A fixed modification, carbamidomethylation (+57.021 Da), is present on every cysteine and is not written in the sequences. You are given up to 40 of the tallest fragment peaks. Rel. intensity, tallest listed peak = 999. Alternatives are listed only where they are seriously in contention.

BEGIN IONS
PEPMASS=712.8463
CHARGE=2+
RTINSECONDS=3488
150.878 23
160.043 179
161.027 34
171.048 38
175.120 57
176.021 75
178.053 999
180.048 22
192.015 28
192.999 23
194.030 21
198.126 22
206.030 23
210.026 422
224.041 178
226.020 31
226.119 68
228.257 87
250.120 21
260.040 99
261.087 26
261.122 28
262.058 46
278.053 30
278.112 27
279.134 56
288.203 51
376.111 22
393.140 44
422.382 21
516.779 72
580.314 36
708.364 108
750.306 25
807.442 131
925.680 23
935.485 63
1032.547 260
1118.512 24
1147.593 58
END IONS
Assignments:
- y8, 1032.547
- y6, 807.442
- y5, 708.364
- y8^2, 516.779
- y7, 935.485
- y9, 1147.593
- y1, 175.120
- y2, 288.203
- b3, 393.140
- y4, 580.314
- b2, 278.112
- b2-NH3, 261.087
- b3-NH3, 376.111
- a2, 250.120
ID: YNDPQVQYELR (confident)
PTMs: none | Elemental formula: C63H93N17O21 | Share of listed intensity explained: 27% | Bonds covered: 8 of 10 | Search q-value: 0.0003 | Protein: 97 kDa heat shock protein (LOC112463383, A0A6J1QY46) | Location: 78-88

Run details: Sample species: Temnothorax nylanderi. Digest: trypsin. Run on Q Exactive HF, fragmented with HCD.